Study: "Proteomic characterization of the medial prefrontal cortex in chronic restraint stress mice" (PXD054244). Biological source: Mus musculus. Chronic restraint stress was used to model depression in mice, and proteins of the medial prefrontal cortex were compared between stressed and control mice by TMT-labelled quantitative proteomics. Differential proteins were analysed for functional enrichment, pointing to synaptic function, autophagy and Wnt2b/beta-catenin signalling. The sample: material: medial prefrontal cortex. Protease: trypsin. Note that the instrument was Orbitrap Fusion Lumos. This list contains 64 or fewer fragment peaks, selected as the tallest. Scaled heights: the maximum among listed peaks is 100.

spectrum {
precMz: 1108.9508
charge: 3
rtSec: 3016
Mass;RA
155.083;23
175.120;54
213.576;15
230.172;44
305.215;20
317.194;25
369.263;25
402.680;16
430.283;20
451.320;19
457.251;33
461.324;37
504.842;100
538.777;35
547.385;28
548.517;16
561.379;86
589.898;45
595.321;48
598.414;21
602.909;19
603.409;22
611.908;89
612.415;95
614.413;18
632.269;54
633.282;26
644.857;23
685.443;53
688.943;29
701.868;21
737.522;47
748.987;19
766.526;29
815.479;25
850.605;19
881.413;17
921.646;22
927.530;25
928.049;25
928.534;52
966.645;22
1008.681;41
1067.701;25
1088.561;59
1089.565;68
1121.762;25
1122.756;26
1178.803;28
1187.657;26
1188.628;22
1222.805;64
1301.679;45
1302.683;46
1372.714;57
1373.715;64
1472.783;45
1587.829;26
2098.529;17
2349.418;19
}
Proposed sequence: [TMTpro]-K[TMTpro]LASLTPGFSGADVANVC[Carbamidomethyl]NEAALIAAR (prob. 0.99)
Formula: C133[13C]14H244N36[15N]4O44S; Theoretical neutral mass: 3323.8157 Da; Error: +4.5 ppm; Bond coverage: 17 of 26
Interpreted peaks: internal-PG at 155.083; y1 at 175.120; cleaved tag at 305.215; y3 at 317.194; b1^2 at 369.263; y4 at 430.283; b3^2 at 461.324; b4^2 at 504.842; b5^2 at 561.379; b6-H2O^2 at 602.909; b6-H2O^2 isotope at 603.409; b6^2 at 611.908; b6^2 isotope at 612.415; y6 at 614.413; y7 at 685.443; b8^2 at 688.943; b1 at 737.522; b2 at 850.605; b3 at 921.646; b13^2 at 927.530; y9 at 928.534; b4 at 1008.681; y10 at 1088.561; y10 isotope at 1089.565; b5 at 1121.762; b5 isotope at 1122.756; b6 at 1222.805; y12 at 1301.679; y12 isotope at 1302.683; y13 at 1372.714; y13 isotope at 1373.715